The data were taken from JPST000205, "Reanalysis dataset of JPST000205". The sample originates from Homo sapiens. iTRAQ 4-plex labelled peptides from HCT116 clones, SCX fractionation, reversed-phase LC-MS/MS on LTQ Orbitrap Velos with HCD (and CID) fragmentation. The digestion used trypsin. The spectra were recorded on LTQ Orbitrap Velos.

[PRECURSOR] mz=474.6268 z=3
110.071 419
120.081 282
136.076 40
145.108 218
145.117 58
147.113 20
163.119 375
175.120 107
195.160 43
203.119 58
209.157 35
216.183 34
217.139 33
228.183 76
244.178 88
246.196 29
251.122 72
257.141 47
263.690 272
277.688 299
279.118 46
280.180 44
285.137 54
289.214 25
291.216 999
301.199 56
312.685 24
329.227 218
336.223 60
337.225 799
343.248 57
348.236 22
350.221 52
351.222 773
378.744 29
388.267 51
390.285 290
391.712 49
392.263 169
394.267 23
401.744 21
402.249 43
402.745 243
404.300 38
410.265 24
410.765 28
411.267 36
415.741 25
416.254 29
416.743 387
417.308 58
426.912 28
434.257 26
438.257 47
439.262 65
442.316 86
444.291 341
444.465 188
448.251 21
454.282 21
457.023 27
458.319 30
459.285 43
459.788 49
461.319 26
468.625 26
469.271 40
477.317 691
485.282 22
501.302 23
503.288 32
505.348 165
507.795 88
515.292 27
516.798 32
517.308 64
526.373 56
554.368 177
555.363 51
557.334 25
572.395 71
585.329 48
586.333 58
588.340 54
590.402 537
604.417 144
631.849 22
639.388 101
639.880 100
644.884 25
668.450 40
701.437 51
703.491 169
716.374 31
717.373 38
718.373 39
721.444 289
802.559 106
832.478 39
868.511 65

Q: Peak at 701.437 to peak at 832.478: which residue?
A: The residue matching the gap of 131.041 is methionine (M), residue mass 131.040.

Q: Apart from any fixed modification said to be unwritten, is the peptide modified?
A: Yes. Reportable: an iTRAQ 4-plex tag on the N-terminus, an iTRAQ 4-plex tag on K1 and an iTRAQ 4-plex tag on K8.

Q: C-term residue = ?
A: K, that is, lysine.

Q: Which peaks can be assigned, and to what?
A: [(291.216, "y1 +K[iTRAQ4plex]"), (390.285, "y2 +V"), (477.317, "y3 +S"), (590.402, "y4 +L"), (721.444, "y5 +M"), (868.511, "y6 +F"), (503.288, "y7^2+ +H"), (417.308, "b1 +[iTRAQ4plex]-K[iTRAQ4plex]"), (209.157, "b1^2+"), (554.368, "b2 +H"), (277.688, "b2^2+"), (701.437, "b3 +F"), (351.222, "b3^2+"), (832.478, "b4 +M"), (416.743, "b4^2+"), (516.798, "b6^2+ +LS"), (572.395, "y4-H2O"), (507.795, "b6-H2O^2+"), (557.334, "b7-H2O^2+"), (526.373, "a2"), (468.625, "precursor-H2O^3+"), (251.122, "internal FM-CO"), (257.141, "internal HF-CO"), (279.118, "internal FM"), (285.137, "internal HF"), (110.071, "imm(H)"), (120.081, "imm(F)"), (145.108, "intact tag")]

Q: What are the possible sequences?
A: [iTRAQ4plex]-K[iTRAQ4plex]HFMLSVK[iTRAQ4plex] (high)

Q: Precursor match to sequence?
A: Using the theoretical m/z of 474.6269, one obtains an error of -0.3 ppm.